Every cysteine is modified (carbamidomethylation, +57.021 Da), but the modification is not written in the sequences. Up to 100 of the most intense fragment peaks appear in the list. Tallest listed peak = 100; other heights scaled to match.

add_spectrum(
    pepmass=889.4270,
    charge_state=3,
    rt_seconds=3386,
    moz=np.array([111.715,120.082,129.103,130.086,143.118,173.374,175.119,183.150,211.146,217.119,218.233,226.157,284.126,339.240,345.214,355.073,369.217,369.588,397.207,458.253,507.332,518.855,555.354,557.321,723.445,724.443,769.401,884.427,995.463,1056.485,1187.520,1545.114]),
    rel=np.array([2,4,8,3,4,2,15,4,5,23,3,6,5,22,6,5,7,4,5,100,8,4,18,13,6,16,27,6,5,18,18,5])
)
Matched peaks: imm F = 120.082, y1 = 175.119, y3 = 458.253, y4 = 557.321, y6 = 769.401, y7 = 884.427, y9 = 1056.485, y10 = 1187.520
Best hit: FRVEGEFEATLTVMGDDPDVPWR
Confidence: 90%
Mods: none
Calculated mass: 2665.2483 Da
Mass error: +4.1 ppm
Intensity explained: 54%
Species: Homo sapiens
Measured neutral mass: 2665.259 Da
Residues whose order the peaks leave open: F1-V13, G15-D16, P18-D19, P21-W22

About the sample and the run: The sample material stems from Homo sapiens. The peptides come from proteins digested with trypsin. The technique used to fragment the peptides was HCD.